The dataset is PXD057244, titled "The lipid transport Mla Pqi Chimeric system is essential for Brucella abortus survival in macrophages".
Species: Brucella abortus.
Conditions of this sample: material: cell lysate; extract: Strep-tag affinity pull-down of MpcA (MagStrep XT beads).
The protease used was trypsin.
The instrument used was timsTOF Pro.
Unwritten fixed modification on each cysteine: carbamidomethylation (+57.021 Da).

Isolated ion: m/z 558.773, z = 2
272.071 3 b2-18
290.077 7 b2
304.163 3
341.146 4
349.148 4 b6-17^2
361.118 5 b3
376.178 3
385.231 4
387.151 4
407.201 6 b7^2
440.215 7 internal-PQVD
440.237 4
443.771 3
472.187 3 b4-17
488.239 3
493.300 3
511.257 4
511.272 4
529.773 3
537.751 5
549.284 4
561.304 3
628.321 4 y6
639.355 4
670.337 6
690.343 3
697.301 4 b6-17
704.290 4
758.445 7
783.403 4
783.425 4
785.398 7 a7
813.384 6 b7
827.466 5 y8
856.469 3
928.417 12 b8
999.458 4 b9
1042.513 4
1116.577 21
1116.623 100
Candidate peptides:
1. CEAKPQVDAV - 0.99
PTMs: only the fixed ones; Matched intensity: 26%; Organism: Brucella abortus